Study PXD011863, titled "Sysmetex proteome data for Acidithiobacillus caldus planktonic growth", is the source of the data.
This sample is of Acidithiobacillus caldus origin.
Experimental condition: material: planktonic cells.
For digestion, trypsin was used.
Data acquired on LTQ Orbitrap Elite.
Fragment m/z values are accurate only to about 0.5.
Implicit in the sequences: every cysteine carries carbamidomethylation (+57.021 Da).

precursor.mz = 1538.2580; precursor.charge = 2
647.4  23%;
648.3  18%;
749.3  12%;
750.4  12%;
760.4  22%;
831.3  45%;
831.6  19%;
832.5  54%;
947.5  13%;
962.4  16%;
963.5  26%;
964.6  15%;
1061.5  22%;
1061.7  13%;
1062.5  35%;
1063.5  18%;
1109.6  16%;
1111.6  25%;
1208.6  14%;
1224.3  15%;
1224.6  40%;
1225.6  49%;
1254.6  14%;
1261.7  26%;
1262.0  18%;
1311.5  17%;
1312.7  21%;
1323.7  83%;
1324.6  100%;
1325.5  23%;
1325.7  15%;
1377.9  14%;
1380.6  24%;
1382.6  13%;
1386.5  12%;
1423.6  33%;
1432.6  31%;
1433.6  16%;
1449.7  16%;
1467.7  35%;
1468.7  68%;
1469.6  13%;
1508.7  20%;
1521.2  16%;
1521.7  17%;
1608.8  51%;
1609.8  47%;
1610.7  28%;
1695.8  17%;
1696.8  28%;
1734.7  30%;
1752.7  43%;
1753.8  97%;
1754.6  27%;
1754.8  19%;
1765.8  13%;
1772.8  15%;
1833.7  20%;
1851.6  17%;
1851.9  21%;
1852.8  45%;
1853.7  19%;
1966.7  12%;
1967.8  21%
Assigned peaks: y6 (647.4); b8 (749.3); y7 (760.4); y8 (831.3); b17²⁺ (832.5); b10 (962.4); b11 (1061.5); y10 (1109.6); b12 or y11 (1224.6); y12 (1311.5); b13 (1323.7); b14 (1380.6); b15-H2O (1449.7); b15 (1467.7); y15 (1608.8); y15+i (1609.8); y16 (1695.8); y17 (1752.7); b19 or y18 (1851.9)
Proposed sequence: GGVPMIHGNVVYVGSPVTSDYDAINLDTGK (0.99)
Mods: none | Formula: C135H211N35O45S | Matched intensity: 35% | Bonds covered: 12 of 29 | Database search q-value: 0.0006 | Organism: Acidithiobacillus caldus | Precursor neutral mass: 3074.501 Da